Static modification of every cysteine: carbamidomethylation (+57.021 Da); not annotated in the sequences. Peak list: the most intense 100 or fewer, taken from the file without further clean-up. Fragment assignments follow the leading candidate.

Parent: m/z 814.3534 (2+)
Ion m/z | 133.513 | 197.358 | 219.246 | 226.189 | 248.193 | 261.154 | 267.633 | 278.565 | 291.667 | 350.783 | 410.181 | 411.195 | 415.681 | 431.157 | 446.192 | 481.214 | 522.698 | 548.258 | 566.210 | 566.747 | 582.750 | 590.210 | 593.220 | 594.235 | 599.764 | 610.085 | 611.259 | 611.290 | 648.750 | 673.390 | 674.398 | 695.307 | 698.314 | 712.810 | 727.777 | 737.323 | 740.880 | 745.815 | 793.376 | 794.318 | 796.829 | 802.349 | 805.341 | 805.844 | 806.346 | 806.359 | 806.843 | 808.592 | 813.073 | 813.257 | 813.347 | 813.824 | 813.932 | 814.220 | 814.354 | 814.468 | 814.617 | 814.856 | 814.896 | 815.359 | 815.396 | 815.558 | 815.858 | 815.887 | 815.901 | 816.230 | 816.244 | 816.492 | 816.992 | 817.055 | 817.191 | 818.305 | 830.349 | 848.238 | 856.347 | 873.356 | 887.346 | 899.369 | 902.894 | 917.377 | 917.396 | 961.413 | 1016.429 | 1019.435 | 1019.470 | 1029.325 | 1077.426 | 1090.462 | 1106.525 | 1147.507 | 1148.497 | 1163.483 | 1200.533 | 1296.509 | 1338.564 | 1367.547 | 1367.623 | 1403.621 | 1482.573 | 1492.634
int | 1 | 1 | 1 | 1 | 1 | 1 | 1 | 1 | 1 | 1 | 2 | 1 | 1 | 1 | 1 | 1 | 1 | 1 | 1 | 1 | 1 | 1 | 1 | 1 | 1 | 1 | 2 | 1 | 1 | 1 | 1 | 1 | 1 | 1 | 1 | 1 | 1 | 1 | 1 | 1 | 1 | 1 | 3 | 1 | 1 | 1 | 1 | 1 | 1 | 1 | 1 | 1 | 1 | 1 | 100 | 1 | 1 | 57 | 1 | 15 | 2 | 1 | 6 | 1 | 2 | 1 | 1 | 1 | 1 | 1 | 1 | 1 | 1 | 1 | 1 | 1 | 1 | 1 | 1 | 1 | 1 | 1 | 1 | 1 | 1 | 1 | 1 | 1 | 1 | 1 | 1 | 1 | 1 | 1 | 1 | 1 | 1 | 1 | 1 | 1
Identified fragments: [(261.154, "y_2"), (548.258, "y_5"), (961.413, "y_8"), (1147.507, "y_10"), (1403.621, "y_13"), (745.815, "y_14^2"), (410.181, "b_4"), (481.214, "b_5"), (830.349, "b_8"), (415.681, "b_8^2"), (917.377, "b_9"), (1296.509, "b_12"), (648.750, "b_12^2"), (1367.547, "b_13"), (1200.533, "y_11-18"), (737.323, "y_14-17^2"), (593.220, "b_6-17"), (899.369, "b_9-18"), (1163.483, "b_11-18"), (802.349, "a_8"), (805.341, "precursor-18^2"), (814.354, "precursor^2"), (805.844, "precursor-18^2 13C"), (806.346, "precursor-18^2 13C2"), (806.843, "precursor-18^2 13C3"), (814.856, "precursor^2 13C"), (815.359, "precursor^2 13C2"), (815.858, "precursor^2 13C3")]
Leading candidate: HSGQAEGYSYTDANK (0.95)
Mods: none
Formula: C68H98N20O27
Calculated monoisotopic mass: 1626.6910 Da
Precursor mass error: +0.7 ppm
Share of listed intensity explained: 81%
Cleavages seen: 10 of 14
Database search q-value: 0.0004
Order taken from the database: G3-Q4, E6-G7, T11-D12, N14-K15

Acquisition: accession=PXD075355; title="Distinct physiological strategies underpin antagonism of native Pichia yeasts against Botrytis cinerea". The study's record names Pichia kudriavzevii and Pichia kluyveri. Experimental condition: material: cells from culture; treatment: mono-culture. Peptides were produced with trypsin as the protease. Data were collected on timsTOF Pro.